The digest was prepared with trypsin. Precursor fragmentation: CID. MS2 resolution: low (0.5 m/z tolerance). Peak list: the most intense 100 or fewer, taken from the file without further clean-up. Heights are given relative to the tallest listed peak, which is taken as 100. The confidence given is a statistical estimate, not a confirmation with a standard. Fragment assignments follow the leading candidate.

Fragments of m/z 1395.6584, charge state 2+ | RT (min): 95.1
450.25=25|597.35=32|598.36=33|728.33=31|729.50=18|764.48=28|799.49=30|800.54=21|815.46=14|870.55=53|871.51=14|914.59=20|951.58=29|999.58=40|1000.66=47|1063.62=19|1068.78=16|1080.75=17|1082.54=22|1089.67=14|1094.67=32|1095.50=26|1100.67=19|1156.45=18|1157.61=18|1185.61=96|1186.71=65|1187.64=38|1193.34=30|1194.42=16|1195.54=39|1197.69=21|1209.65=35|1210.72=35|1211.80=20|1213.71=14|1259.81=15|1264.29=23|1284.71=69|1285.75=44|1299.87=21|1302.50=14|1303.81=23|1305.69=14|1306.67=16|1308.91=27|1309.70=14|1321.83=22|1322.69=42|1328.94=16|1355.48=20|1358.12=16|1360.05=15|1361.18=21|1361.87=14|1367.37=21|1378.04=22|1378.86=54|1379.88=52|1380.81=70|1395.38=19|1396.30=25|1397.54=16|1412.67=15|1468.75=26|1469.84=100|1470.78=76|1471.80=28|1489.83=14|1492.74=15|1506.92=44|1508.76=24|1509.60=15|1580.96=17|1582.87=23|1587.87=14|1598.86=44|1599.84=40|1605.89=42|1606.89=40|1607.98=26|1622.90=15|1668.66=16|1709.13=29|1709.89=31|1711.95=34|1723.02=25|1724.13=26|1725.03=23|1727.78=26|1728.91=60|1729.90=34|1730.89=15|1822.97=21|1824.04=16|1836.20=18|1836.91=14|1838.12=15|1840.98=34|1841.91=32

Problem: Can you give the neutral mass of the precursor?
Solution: Multiplying (m/z − 1.00728) by 2 gives a neutral mass of 2789.302 Da.

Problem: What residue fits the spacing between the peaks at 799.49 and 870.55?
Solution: Here the gap is 71.06, a match for alanine (A) with its residue mass of 71.04.

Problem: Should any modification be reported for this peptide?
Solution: No reportable modification.

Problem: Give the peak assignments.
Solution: 1469.84: y13; 1185.61: y10; 1470.78: y13 isotope; 1284.71: y11; 1186.71: y10 isotope; 1378.86: b13; 870.55: y8; 1379.88: b13 isotope; 1598.86: y14; 1285.75: y11 isotope; 1506.92: b14; 1605.89: b15; 1599.84: y14 isotope; 999.58: y9; 1606.89: b15 isotope; 1840.98: y16; 597.35: y5; 1841.91: y16 isotope; 728.33: y6; 799.49: y7; 764.48: b7; 1727.78: y15; 450.25: y4; 1303.81: b12-H2O; 1321.83: b12; 1822.97: y16-H2O; 1063.62: b10; 729.50: y6 isotope; 1824.04: y16-H2O isotope; 1412.67: y12; 1489.83: b14-NH3; 871.51: y8 isotope; 1587.87: b15-H2O

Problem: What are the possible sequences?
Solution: TYTLLGDGEIEEGQVWEAAMFAGFR (confidence 99%)

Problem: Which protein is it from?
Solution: Transketolase (SAMN02745229_00877, A0A1M5V5B0, Butyrivibrio fibrisolvens), residues 140 to 164.

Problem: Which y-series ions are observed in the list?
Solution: y4, y5, y6, y7, y8, y9, y10, y11, y12, y13, y14, y15 and y16.